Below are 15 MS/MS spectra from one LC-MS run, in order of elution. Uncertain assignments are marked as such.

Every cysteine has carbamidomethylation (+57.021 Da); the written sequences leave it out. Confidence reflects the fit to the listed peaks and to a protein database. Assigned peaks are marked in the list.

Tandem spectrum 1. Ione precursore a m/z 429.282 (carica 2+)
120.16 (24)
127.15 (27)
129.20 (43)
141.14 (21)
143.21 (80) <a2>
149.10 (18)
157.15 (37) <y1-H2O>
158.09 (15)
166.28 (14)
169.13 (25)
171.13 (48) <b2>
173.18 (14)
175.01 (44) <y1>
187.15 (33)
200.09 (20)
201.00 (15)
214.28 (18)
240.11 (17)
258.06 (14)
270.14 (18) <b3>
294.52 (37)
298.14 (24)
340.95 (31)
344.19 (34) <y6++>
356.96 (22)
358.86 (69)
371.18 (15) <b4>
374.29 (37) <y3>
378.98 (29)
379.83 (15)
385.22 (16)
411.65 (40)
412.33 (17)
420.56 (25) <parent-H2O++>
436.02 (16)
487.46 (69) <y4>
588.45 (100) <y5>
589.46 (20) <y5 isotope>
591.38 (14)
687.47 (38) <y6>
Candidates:
#1 GLVTIAKR | 0.80

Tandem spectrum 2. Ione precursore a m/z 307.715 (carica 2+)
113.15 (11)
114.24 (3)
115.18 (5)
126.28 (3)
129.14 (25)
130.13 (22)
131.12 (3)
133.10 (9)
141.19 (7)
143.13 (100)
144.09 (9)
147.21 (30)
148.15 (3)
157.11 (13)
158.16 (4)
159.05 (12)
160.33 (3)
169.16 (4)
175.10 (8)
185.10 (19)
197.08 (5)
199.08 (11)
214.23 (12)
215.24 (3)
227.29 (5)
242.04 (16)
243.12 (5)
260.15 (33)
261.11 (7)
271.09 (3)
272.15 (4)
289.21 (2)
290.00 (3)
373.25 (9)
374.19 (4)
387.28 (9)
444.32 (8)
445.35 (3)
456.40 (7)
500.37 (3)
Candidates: no confident match

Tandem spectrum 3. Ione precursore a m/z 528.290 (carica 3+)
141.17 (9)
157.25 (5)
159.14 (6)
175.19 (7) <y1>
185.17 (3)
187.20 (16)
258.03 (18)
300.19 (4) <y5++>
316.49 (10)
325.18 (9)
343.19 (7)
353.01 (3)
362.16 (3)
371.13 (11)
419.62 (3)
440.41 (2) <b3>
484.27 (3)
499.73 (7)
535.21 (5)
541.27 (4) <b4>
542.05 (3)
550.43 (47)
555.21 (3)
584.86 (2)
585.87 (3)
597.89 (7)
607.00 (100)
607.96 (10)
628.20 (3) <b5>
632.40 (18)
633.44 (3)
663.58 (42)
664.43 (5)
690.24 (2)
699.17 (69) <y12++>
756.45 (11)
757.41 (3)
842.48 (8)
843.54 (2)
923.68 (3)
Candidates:
#1 WPRTSSLRTSVHR | 0.80

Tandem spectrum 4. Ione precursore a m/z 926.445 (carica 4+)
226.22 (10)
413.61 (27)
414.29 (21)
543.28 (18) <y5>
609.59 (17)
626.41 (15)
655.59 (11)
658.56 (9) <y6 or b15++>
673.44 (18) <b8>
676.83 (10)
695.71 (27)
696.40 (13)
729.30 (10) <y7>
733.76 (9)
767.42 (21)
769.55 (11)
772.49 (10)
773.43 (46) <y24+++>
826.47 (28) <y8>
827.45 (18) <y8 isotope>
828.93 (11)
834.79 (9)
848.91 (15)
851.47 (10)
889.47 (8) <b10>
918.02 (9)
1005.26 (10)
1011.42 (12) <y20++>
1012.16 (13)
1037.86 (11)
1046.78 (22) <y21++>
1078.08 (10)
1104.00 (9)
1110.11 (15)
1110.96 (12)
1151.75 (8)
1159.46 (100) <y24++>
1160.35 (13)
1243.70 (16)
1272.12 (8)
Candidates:
#1 TSGLSGAVSETGNGPAPGAATNNPKPEAATGNPADNPNAK | 0.90
Protein: Uncharacterized protein (Mchl_0425, B7L083)
Position in protein: 95-134
Residues the ladder does not order: T1-V8, S9-E10, T11-A16, P17-A19, T21-N32, A34-D35, N36-K40

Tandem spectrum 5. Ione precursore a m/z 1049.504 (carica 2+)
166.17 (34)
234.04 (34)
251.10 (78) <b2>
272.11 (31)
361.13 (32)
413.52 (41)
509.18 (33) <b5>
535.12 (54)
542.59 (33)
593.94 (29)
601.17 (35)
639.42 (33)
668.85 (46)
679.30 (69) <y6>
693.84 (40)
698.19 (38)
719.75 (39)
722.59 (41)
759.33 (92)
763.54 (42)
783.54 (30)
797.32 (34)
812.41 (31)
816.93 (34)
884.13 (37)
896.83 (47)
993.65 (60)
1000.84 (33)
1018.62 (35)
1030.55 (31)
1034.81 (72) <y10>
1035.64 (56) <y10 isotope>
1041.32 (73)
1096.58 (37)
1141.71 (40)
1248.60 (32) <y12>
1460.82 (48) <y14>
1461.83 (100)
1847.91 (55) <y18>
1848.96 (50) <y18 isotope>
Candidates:
#1 IHGSNEPDTIGQAVSSGCIR | 0.90
Residues the ladder does not order: I1-H2, G3-N5, P7-D8, T9-I10, G11-V14, S15-R20

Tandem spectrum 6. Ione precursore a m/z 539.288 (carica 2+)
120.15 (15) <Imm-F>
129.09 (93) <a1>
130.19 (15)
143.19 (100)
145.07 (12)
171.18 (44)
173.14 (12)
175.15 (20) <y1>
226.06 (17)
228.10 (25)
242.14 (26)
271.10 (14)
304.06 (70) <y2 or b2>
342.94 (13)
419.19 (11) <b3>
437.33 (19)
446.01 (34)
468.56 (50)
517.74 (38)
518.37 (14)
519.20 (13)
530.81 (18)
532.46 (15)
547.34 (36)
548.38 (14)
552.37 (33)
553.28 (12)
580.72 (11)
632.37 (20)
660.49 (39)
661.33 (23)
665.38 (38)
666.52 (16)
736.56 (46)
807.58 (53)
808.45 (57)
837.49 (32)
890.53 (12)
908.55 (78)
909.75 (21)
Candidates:
#1 RFDELLER | 0.50

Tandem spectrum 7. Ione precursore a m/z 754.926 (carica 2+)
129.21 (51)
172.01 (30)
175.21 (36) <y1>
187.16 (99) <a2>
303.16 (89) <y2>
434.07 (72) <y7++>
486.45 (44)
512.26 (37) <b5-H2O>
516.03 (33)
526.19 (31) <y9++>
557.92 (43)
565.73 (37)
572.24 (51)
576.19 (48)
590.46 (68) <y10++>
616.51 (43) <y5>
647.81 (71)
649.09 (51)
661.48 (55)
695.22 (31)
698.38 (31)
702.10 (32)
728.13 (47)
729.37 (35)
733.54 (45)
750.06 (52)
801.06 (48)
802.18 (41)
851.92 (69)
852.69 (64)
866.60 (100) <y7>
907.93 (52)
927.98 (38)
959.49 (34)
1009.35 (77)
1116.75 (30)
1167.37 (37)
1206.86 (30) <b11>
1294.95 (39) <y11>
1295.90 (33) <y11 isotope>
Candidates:
#1 TIDEAIHLLAEKR | 0.99
Residues the ladder does not order: T1-I2, A5-I6, H7-L8, L9-E11

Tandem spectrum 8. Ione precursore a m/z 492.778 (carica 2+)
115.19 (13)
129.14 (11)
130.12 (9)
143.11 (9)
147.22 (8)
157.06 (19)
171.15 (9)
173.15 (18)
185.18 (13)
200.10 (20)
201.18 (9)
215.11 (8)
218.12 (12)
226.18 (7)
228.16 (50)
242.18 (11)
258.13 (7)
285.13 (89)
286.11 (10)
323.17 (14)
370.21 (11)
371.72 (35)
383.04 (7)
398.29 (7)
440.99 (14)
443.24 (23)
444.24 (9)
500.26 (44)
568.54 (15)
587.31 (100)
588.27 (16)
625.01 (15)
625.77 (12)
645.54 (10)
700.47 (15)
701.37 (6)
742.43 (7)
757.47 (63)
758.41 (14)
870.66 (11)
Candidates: unassigned

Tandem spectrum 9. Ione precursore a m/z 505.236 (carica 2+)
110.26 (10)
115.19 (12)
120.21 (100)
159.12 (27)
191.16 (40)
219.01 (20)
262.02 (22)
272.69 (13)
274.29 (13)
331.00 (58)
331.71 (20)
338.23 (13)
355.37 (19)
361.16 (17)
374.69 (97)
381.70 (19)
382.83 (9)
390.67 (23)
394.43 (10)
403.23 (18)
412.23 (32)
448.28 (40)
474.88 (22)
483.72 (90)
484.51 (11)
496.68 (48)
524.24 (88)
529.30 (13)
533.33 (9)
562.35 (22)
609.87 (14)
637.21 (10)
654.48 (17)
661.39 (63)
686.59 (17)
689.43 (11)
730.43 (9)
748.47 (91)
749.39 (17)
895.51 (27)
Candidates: not identified

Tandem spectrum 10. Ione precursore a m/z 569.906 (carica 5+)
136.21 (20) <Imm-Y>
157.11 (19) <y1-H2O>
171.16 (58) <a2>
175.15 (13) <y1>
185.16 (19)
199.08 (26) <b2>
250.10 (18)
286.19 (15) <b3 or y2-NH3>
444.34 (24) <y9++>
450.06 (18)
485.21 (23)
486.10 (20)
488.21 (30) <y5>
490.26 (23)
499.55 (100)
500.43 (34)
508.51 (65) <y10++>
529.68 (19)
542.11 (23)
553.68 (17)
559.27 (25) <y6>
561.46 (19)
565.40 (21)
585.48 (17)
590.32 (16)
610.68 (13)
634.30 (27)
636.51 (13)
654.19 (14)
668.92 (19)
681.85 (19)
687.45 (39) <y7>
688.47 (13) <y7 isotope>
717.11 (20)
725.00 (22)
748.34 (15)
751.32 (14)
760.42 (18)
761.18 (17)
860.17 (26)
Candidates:
#1 VVSPDTFERPIYAGNAIQTVQAGAGKR | 0.90
Protein: Electron transfer flavoprotein subunit alpha (Mchl_1823, B7KV15)
Position in protein: 117-143
Residues the ladder does not order: S3-I17, T19-V20, G23-K26

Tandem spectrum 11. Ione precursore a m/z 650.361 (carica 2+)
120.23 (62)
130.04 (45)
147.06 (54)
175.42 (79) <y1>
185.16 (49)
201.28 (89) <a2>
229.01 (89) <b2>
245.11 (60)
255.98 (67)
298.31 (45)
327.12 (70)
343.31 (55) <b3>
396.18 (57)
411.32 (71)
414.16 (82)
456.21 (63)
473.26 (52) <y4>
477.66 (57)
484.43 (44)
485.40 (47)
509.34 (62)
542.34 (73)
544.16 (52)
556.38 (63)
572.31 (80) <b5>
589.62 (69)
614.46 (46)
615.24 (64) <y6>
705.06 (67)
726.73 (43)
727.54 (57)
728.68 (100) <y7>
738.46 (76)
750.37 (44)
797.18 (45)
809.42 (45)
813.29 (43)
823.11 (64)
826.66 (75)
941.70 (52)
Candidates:
#1 DLNTQLAAARAR | 0.75

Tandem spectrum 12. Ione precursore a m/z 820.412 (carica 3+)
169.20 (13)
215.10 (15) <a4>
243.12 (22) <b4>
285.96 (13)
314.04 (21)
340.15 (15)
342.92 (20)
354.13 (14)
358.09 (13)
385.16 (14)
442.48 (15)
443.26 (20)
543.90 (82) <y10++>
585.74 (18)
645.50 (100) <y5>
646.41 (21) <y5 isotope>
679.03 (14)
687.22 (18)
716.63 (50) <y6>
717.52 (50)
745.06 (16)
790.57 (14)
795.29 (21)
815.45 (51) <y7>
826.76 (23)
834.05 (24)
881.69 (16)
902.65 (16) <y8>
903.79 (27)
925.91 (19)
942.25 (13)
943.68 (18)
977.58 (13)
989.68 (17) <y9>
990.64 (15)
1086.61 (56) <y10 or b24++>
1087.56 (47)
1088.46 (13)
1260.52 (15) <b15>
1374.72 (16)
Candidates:
#1 GGGAIAACGNAGGMDLPSSVAPFILR | 0.90
Residues the ladder does not order: G1-A4, I5-D15, P22-R26

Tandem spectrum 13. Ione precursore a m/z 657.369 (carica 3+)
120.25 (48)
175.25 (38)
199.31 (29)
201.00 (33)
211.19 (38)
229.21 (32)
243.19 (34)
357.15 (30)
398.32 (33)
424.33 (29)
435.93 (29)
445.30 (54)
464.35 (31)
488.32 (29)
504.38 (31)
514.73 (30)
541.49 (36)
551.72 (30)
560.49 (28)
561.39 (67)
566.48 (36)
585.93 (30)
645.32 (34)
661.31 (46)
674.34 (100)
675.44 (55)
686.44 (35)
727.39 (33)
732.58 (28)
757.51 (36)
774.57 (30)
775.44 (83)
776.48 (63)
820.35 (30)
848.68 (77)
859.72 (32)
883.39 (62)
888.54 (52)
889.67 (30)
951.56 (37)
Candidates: not identified

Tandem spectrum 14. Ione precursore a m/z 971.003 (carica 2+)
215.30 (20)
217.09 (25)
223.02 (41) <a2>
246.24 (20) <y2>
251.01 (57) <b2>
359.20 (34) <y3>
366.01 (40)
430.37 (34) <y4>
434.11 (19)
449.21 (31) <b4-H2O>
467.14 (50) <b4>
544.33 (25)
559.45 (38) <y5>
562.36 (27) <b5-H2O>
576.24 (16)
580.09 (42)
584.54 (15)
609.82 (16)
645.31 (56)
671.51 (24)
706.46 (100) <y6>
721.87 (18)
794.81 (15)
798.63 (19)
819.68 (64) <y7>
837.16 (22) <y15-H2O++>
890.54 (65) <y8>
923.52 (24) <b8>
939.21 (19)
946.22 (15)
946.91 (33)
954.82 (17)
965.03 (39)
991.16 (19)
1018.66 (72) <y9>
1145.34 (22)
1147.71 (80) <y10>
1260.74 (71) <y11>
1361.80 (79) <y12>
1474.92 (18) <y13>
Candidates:
#1 SYDTLTLEQALFEALAR | 0.99
Residues the ladder does not order: S1-Y2, D3-T4, A16-R17

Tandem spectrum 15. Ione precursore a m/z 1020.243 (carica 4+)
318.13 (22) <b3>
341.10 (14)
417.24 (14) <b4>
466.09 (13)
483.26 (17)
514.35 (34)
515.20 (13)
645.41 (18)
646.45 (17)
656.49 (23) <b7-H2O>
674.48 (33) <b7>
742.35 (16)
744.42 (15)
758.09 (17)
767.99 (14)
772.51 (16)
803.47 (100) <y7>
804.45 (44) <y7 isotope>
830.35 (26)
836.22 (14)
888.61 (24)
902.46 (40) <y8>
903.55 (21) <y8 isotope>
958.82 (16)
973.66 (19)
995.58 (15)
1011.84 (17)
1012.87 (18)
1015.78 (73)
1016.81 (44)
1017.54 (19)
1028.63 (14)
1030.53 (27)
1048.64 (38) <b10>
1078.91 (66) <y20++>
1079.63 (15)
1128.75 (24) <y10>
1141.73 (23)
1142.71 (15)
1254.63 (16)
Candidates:
#1 TTDVTGVCTLPEGTEMVMPGDNVTMDVVLIVPVAMEEK | 0.60

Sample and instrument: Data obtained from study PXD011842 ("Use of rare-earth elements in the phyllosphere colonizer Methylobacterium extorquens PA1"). The sample was prepared from Methylorubrum extorquens PA1. The digestion used trypsin. MS2 spectra: HCD, acquired on Orbitrap Fusion. Low-resolution MS/MS; allow 0.5 m/z on fragment masses.